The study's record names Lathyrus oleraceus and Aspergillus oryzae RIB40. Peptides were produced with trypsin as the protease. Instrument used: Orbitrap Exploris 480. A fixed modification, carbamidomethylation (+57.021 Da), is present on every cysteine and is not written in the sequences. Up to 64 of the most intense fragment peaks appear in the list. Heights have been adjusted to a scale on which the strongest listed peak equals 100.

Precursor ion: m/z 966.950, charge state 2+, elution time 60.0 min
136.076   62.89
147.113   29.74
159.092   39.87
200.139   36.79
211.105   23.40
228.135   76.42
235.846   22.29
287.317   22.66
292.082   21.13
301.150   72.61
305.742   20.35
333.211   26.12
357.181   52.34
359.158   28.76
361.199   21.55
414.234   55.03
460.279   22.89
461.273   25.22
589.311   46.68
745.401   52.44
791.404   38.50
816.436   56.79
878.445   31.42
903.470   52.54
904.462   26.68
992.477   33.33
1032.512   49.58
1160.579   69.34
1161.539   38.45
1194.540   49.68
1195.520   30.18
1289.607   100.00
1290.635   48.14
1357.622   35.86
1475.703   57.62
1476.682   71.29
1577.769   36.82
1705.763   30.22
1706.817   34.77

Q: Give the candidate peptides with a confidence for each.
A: VQETWEQESAGVEVWR 0.90

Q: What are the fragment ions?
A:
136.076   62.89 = none
147.113   29.74 = none
159.092   39.87 = imm W
200.139   36.79 = a2
211.105   23.40 = b2-NH3
228.135   76.42 = b2
235.846   22.29 = none
287.317   22.66 = none
292.082   21.13 = none
301.150   72.61 = none
305.742   20.35 = none
333.211   26.12 = none
357.181   52.34 = b3
359.158   28.76 = internal QET
361.199   21.55 = y2
414.234   55.03 = none
460.279   22.89 = none
461.273   25.22 = none
589.311   46.68 = y4
745.401   52.44 = y6
791.404   38.50 = none
816.436   56.79 = y7
878.445   31.42 = none
903.470   52.54 = y8
904.462   26.68 = none
992.477   33.33 = none
1032.512   49.58 = y9
1160.579   69.34 = y10
1161.539   38.45 = none
1194.540   49.68 = none
1195.520   30.18 = none
1289.607   100.00 = y11
1290.635   48.14 = none
1357.622   35.86 = none
1475.703   57.62 = y12
1476.682   71.29 = none
1577.769   36.82 = none
1705.763   30.22 = none
1706.817   34.77 = none
Probable co-eluting peptide: SVNIVNYTPSDSYTYSDNSGSWQSVK, charge 3, m/z 966.77; its peaks: y1 147.113, b3 301.150, y3 333.211, b4 414.234, y4 461.273, y7 791.404, y8 878.445, y9 992.477, y11 1194.540